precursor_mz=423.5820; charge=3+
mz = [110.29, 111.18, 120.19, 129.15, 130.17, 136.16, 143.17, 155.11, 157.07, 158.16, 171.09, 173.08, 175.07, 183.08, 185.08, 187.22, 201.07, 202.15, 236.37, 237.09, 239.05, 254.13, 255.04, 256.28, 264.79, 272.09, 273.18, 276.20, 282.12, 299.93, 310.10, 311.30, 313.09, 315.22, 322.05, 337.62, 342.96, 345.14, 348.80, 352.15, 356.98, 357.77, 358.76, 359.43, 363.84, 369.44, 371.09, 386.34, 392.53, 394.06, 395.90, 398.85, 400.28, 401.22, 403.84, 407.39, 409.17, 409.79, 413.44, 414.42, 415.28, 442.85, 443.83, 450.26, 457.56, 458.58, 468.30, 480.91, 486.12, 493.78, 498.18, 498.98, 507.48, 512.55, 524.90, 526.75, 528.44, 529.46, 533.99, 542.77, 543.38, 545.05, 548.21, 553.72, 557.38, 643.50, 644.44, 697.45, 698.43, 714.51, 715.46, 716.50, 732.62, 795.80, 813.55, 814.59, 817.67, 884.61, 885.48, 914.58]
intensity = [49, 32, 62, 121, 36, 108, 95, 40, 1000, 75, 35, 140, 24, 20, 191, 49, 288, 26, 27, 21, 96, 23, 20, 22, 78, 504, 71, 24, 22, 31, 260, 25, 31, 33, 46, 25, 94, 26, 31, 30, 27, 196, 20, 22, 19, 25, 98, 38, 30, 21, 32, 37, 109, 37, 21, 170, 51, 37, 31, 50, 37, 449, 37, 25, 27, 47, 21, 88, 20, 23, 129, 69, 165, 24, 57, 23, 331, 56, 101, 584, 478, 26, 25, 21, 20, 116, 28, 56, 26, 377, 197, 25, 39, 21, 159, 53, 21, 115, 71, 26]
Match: AIAEAVADKKPR (99%)
PTMs: none | Chemical formula: C55H97N17O17 | Mass error: -0.5 ppm | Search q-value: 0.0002 | Measured neutral mass: 1267.724 Da | Residues whose order the peaks leave open: A1-I2, K10-R12
Ion assignments:
m/z 400.28: y3
m/z 528.44: y4
m/z 643.50: y5
m/z 714.51: y6
m/z 357.77: y6++
m/z 239.05: y6+++
m/z 813.55: y7
m/z 407.39: y7++
m/z 884.61: y8
m/z 442.85: y8++
m/z 507.48: y9++
m/z 542.77: y10++
m/z 185.08: b2
m/z 256.28: b3
m/z 371.09: b8++
m/z 533.99: y10-H2O++
m/z 157.07: y1-H2O or a2
m/z 272.09: y2 or y7+++
m/z 401.22: y3 isotope
m/z 529.46: y4 isotope
m/z 644.44: y5 isotope
m/z 715.46: y6 isotope
m/z 814.59: y7 isotope
m/z 885.48: y8 isotope

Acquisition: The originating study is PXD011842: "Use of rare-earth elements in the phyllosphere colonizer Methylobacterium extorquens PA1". Sampled organism(s): Methylorubrum extorquens PA1. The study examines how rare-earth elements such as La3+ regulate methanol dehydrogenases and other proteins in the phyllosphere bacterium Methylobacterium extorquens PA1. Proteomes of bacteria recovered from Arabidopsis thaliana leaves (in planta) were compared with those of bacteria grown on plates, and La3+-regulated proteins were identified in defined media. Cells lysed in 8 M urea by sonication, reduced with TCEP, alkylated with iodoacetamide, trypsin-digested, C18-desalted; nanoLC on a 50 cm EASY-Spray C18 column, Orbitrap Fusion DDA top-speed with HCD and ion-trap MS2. Sample details: strain: PA1; material: bacterial cells. Protein digestion was performed with trypsin. The mass spectrometer used was Orbitrap Fusion, with HCD as the fragmentation method. Expect fragment mass errors of up to 0.5 m/z.